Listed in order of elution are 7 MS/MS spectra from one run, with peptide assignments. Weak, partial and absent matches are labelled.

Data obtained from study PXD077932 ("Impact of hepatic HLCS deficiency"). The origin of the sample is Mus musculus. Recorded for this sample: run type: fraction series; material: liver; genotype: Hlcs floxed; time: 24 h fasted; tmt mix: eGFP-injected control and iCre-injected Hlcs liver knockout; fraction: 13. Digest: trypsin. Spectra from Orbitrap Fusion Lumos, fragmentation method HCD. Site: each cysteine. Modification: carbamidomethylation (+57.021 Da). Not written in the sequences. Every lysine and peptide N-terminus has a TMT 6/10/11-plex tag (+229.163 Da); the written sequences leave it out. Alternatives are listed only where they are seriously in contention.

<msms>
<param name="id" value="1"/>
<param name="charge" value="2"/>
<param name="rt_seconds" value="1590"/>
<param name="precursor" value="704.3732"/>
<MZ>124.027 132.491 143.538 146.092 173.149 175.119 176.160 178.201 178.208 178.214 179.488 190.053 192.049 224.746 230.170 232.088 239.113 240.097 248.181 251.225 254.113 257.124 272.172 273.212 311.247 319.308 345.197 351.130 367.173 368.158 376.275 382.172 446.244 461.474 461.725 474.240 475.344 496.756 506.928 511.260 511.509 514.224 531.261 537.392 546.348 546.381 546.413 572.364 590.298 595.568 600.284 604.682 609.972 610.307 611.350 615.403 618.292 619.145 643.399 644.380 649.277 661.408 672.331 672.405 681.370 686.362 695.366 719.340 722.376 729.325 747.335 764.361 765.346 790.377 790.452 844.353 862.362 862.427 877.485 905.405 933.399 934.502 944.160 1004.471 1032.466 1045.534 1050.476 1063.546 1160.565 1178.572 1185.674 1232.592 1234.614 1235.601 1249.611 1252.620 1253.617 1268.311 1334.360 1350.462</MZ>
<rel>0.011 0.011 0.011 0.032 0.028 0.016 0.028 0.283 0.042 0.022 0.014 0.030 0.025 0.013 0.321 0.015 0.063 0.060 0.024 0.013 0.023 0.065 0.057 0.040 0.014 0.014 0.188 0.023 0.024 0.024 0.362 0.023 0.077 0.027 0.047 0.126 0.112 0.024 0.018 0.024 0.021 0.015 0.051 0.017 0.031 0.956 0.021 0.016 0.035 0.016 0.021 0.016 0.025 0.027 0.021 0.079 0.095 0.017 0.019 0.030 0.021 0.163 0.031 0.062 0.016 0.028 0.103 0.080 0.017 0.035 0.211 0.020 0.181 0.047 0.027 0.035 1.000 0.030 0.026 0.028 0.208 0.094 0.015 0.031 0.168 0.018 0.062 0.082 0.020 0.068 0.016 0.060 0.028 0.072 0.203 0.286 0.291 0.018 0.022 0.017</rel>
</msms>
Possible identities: {"DEGSEGLDK": "70%", "EDGSEGLDK": "5%"}
These differ by one swap of neighbours.
Explained peaks, taking the likeliest candidate: y1+ = 376.28; y4+ = 661.41; y5+ = 790.45; y6+ = 877.49; y7+ = 934.50; y8+ = 1063.55; b1+ = 345.20; b2+ = 474.24; b3+ = 531.26; b4+ = 618.29; b5+ = 747.34; b8+ = 1032.47; y4-H2O+ = 643.40; y4-NH3+ = 644.38; y8-H2O+ = 1045.53; b4-H2O+ = 600.28; b5-H2O+ = 729.33; a2+ = 446.24; a4+ = 590.30; a5+ = 719.34; a8+ = 1004.47; precursor-H2O++ = 695.37; tag ion = 230.17

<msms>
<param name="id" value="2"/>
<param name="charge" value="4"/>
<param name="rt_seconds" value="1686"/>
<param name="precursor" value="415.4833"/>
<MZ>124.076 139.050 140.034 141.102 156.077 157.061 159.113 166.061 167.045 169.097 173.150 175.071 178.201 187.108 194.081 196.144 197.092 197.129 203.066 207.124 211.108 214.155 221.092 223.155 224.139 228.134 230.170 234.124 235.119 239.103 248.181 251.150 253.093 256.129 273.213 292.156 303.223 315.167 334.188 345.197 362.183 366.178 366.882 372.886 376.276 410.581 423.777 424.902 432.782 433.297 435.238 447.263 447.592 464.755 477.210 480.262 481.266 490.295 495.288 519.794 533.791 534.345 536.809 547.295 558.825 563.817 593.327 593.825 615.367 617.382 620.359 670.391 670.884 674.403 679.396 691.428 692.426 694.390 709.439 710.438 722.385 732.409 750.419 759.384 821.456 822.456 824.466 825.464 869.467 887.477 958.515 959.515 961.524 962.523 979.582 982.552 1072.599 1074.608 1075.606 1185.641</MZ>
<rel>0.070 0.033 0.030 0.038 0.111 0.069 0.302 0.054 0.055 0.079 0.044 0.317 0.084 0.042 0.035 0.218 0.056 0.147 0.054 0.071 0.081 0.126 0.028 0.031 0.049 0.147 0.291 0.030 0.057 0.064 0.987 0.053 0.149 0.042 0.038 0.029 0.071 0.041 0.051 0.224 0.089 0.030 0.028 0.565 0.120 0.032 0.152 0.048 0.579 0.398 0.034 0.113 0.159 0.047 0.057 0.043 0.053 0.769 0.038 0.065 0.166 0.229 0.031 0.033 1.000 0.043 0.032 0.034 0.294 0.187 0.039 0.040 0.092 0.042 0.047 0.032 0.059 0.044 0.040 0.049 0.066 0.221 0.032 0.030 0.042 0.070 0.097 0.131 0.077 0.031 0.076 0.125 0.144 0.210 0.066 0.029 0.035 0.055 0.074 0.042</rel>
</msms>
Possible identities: {"DSVQIHDTTGK": "90%"}
Error: +0.0 ppm
Explained peaks: y1+ = 376.28; y2+ = 433.30; y3+ = 534.35; y5+ = 750.42; y6+ = 887.48; b1+ = 345.20; y4-H2O+ = 617.38; y5-H2O+ = 732.41; y6-H2O+ = 869.47; y6-H2O++ = 435.24; y7-H2O+ = 982.55; tag ion = 230.17

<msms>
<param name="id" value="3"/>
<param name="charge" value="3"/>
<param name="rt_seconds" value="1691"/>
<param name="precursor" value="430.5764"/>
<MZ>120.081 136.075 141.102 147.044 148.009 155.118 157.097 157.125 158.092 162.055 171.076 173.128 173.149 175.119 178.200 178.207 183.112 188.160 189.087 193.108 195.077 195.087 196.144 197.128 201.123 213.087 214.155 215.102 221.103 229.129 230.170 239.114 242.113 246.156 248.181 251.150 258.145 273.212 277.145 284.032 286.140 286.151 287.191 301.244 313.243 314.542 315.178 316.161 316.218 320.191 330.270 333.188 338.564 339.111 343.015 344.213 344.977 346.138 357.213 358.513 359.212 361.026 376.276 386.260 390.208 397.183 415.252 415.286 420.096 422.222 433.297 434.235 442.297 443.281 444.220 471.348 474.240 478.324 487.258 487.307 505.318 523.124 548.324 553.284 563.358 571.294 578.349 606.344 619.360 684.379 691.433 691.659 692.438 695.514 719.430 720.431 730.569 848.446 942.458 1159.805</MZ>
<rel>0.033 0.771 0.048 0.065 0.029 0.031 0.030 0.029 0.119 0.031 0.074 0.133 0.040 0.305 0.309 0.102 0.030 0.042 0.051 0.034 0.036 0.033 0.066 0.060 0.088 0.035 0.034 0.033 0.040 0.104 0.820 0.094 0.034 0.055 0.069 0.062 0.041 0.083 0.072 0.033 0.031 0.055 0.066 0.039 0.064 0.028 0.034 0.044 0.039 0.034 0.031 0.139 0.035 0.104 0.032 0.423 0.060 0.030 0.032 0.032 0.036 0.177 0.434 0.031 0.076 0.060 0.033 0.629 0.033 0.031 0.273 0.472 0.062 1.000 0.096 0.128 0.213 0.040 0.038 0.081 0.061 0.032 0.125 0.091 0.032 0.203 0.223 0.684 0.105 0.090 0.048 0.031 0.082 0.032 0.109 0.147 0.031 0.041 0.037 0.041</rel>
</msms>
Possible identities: {"GGVYLHTSAR": "99%"}
Error: -1.3 ppm
Explained peaks: y1+ = 175.12; y2+ = 246.16; y3+ = 333.19; y4+ = 434.24; y5+ = 571.29; y5++ = 286.15; y6+ = 684.38; b1+ = 287.19; b2+ = 344.21; b3+ = 443.28; b4+ = 606.34; b5+ = 719.43; y1-NH3+ = 158.09; y2-NH3+ = 229.13; y3-H2O+ = 315.18; y3-NH3+ = 316.16; y5-H2O+ = 553.28; y5-H2O++ = 277.15; a2+ = 316.22; a3+ = 415.29; a4+ = 578.35; a5+ = 691.43; int(GV) = 157.10; int(TS-H2O) = 171.08; int(TS) = 189.09; int(HT-H2O) = 221.10; int(HT) = 239.11; int(LH) = 251.15; int(HTSA) = 397.18; imm(Y) = 136.08; tag ion = 230.17

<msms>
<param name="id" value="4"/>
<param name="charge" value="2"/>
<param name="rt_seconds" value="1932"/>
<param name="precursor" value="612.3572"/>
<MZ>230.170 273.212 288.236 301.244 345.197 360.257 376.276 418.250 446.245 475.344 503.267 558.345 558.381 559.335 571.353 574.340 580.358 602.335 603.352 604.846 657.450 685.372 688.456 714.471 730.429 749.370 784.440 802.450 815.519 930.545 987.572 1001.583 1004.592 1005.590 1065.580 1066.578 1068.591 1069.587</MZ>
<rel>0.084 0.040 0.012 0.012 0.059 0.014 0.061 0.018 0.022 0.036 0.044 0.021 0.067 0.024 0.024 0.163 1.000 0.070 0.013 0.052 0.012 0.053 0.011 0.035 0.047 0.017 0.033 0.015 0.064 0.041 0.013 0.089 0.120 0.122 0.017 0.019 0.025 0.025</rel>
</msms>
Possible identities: {"DTGVM(+15.99)VK": "90%"}
Error: +0.1 ppm
Explained peaks: y1+ = 376.28; y2+ = 475.34; b1+ = 345.20; b2+ = 446.25; b3+ = 503.27; b4+ = 602.34; b5+ = 749.37; y3-CH4SO+ = 558.38; y4-CH4SO+ = 657.45; y5-CH4SO+ = 714.47; y6-CH4SO+ = 815.52; b5-CH4SO+ = 685.37; b6-CH4SO+ = 784.44; a2+ = 418.25; a4+ = 574.34; precursor-CH4SO++ = 580.36; precursor-H2O++ = 603.35; tag ion = 230.17

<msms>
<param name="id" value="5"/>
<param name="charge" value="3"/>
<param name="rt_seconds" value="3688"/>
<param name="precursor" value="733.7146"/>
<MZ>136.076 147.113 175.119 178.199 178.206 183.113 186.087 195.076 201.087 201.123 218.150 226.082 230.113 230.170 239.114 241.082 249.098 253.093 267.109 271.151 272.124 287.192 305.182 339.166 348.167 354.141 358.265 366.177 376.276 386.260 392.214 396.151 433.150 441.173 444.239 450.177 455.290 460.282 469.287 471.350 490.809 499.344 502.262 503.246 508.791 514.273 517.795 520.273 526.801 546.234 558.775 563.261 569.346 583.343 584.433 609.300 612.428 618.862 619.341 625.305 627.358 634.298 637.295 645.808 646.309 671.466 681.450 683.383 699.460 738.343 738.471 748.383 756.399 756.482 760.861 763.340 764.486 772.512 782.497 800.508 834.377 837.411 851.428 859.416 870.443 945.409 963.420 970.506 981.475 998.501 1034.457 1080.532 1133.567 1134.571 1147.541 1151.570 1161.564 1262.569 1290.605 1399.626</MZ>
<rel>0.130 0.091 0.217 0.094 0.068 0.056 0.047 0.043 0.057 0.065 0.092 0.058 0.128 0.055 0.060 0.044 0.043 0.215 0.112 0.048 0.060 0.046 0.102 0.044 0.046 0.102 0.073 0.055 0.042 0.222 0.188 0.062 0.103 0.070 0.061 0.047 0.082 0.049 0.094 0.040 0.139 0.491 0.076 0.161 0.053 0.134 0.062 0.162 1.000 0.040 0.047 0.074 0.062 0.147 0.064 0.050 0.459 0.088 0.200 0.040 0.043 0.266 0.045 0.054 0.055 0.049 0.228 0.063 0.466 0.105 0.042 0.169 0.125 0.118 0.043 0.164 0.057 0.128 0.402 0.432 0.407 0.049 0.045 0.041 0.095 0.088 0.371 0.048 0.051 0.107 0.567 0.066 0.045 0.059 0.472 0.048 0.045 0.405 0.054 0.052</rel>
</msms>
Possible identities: {"GVLLSTHDLAEAEALCDR": "99%"}
Error: +0.7 ppm
Explained peaks: y1+ = 175.12; y3+ = 450.18; y4+ = 563.26; y5+ = 634.30; y6+ = 763.34; y7+ = 834.38; y8+ = 963.42; y9+ = 1034.46; y10+ = 1147.54; y11+ = 1262.57; y12+ = 1399.63; b1+ = 287.19; b2+ = 386.26; b3+ = 499.34; b4+ = 612.43; b5+ = 699.46; b6+ = 800.51; b7++ = 469.29; b8++ = 526.80; b9++ = 583.34; b10++ = 618.86; b11++ = 683.38; y3-NH3+ = 433.15; y4-NH3+ = 546.23; y8-H2O+ = 945.41; b5-H2O+ = 681.45; b6-H2O+ = 782.50; b7-H2O++ = 460.28; b8-H2O++ = 517.80; a2+ = 358.27; a3+ = 471.35; a4+ = 584.43; a5+ = 671.47; a6+ = 772.51; int(LS-H2O) = 183.11; int(AE) = 201.09; int(LS) = 201.12; int(TH) = 239.11; int(HD) = 253.09; int(AEA) = 272.12; int(THD) = 354.14; int(HDL) = 366.18; int(STHD) = 441.17; tag ion = 230.17

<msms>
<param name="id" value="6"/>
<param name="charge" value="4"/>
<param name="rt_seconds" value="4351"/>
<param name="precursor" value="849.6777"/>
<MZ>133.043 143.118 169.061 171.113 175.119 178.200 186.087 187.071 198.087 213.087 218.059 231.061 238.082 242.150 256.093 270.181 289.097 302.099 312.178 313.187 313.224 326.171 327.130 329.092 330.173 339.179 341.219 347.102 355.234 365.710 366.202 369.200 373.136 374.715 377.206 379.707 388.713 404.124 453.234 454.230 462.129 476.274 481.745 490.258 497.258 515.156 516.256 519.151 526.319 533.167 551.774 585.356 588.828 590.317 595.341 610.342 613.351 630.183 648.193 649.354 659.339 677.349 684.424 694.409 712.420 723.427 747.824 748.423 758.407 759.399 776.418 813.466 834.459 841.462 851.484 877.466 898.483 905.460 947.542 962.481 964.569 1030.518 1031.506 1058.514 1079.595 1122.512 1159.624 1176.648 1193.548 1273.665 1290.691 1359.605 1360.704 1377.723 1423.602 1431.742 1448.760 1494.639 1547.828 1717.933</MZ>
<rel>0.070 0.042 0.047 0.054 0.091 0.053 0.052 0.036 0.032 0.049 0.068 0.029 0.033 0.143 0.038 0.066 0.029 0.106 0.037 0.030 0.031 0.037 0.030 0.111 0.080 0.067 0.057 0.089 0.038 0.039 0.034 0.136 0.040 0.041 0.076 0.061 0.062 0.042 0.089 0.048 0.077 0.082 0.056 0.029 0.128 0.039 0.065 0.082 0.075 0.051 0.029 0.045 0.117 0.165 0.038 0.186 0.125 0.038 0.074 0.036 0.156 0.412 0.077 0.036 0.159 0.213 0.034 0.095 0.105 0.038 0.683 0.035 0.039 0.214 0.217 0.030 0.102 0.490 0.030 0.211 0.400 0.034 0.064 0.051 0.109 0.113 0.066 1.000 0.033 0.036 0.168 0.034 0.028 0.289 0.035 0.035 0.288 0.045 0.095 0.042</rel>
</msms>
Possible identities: {"M(+15.99)VNSVEGCADDALAGLVASNPDLQLLQGHR": "99%"}
Error: +0.1 ppm
Explained peaks: y1+ = 175.12; y2+ = 312.18; y3+ = 369.20; y4+ = 497.26; y5+ = 610.34; y6+ = 723.43; y7+ = 851.48; y8+ = 964.57; y9+ = 1079.60; y10+ = 1176.65; y10++ = 588.83; y11+ = 1290.69; y12+ = 1377.72; y13+ = 1448.76; y14+ = 1547.83; y16+ = 1717.93; b1+ = 377.21; b2+ = 476.27; b3+ = 590.32; b4+ = 677.35; b5+ = 776.42; b6+ = 905.46; b7+ = 962.48; b8+ = 1122.51; b9+ = 1193.55; b11+ = 1423.60; b12+ = 1494.64; y7-NH3+ = 834.46; y8-NH3+ = 947.54; y10-NH3+ = 1159.62; y11-NH3+ = 1273.67; y12-NH3+ = 1360.70; y13-NH3+ = 1431.74; b3-CH4SO+ = 526.32; b4-CH4SO+ = 613.35; b4-H2O+ = 659.34; b5-CH4SO+ = 712.42; b5-H2O+ = 758.41; b6-CH4SO+ = 841.46; b7-CH4SO+ = 898.48; b8-CH4SO+ = 1058.51; b11-CH4SO+ = 1359.61; a4+ = 649.35; a5+ = 748.42; a6+ = 877.47; int(GL-CO) = 143.12; int(EG-H2O) = 169.06; int(GL) = 171.11; int(QG) = 186.09; int(EG) = 187.07; int(PD) = 213.09; int(GC) = 218.06; int(DD) = 231.06; int(LQ) = 242.15; int(GLV) = 270.18; int(GCA) = 289.10; int(ADD) = 302.10; int(ALAG) = 313.19; int(PDL) = 326.17; int(NPD) = 327.13; int(EGC-H2O) = 329.09; int(AGLV) = 341.22; int(EGC) = 347.10; int(LQL) = 355.23; int(ADDA) = 373.14; int(GCAD) = 404.12; int(PDLQ) = 454.23; int(CADD) = 462.13; imm(C(cam)) = 133.04

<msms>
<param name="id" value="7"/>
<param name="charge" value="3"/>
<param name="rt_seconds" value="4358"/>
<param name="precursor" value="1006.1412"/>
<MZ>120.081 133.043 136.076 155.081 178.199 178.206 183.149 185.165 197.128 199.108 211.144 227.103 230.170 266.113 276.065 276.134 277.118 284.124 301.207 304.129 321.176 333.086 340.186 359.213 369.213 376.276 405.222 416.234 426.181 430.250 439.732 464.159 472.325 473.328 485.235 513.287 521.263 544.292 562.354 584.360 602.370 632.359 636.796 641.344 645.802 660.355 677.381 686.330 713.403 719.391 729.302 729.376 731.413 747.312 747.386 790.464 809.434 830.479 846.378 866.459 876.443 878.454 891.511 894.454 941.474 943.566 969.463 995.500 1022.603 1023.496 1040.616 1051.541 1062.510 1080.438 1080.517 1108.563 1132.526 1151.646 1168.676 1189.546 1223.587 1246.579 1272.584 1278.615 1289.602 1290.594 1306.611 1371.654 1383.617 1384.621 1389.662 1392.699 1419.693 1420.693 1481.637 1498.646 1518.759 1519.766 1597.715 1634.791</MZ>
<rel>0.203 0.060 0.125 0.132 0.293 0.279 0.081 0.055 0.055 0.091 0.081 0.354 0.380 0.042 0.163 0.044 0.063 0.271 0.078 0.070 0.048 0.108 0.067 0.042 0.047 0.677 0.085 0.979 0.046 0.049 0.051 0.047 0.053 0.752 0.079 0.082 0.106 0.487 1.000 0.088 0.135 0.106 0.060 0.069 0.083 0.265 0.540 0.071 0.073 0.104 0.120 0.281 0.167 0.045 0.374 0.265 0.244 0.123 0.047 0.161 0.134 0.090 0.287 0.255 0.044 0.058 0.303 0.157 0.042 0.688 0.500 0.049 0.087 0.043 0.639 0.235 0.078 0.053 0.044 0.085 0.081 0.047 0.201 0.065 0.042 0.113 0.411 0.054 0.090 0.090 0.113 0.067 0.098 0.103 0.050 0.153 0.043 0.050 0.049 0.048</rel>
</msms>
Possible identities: {"ADPFSFEGPEIVDCDGCTIDWK": "99%"}
Error: -0.6 ppm
Explained peaks: y1+ = 376.28; y2+ = 562.35; y3+ = 677.38; y4+ = 790.46; y5+ = 891.51; y6+ = 1051.54; y7+ = 1108.56; y8+ = 1223.59; y9+ = 1383.62; y10+ = 1498.65; y11+ = 1597.72; b1+ = 301.21; b2+ = 416.23; b3+ = 513.29; b4+ = 660.36; b5+ = 747.39; b6+ = 894.45; b7+ = 1023.50; b8+ = 1080.52; b10+ = 1306.61; b11+ = 1419.69; b12+ = 1518.76; b5-H2O+ = 729.38; b6-H2O+ = 876.44; b8-H2O+ = 1062.51; a4+ = 632.36; a5+ = 719.39; a6+ = 866.46; a7+ = 995.50; a10+ = 1278.62; int(GP) = 155.08; int(PE-CO) = 199.11; int(PE) = 227.10; int(EGP-H2O) = 266.11; int(DC) = 276.07; int(FE) = 277.12; int(EGP) = 284.12; int(CDG) = 333.09; int(PEI) = 340.19; imm(F) = 120.08; imm(C(cam)) = 133.04; tag ion = 230.17; y9+ isotope = 1384.62; b11+ isotope = 1420.69; b12+ isotope = 1519.77